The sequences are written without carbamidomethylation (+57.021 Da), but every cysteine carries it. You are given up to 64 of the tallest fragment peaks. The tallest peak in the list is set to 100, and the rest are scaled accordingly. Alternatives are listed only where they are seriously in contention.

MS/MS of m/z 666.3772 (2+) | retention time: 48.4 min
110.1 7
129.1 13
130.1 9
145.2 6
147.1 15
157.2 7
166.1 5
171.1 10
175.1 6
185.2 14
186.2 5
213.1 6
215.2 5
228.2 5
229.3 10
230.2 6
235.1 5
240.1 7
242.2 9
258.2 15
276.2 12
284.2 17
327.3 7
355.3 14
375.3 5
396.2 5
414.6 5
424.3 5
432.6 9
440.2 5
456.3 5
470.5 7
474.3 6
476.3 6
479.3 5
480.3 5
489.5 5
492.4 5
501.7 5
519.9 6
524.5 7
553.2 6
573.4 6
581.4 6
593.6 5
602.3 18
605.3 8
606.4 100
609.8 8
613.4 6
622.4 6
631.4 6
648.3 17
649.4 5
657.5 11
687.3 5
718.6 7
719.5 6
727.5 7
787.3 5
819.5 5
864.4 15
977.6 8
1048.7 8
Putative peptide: LGLAIHNHTVEK
Confidence: high, 99%
PTMs: none
Theoretical neutral mass: 1330.7357 Da
Explained intensity: 36%
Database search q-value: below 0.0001
Species: Salmonella phage
Precursor neutral mass: 1330.740 Da
Order not shown by the fragments: none
Fragment annotation: y(1) = 147.1 | y(2) = 276.2 | y(3) = 375.3 | y(4) = 476.3 | y(5) = 613.4 | y(6) = 727.5 | y(7) = 864.4 | y(7)²⁺ = 432.6 | y(8) = 977.6 | y(9) = 1048.7 | y(10)²⁺ = 581.4 | y(11)²⁺ = 609.8 | b(2) = 171.1 | b(3) = 284.2 | b(4) = 355.3 | b(6) = 605.3 | y(1)-H2O = 129.1 | y(2)-H2O = 258.2 | a(4) = 327.3 | prec-H2O²⁺ = 657.5 | imm(H) = 110.1

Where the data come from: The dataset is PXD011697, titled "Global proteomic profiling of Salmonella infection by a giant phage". In terms of species, the sample is from Salmonella phage SPN3US. Sample conditions: material: cells; medium: M9CA medium with glucose. Protease for the digest: trypsin. Spectra were acquired on Orbitrap Fusion Lumos. Expect fragment mass errors of up to 0.5 m/z.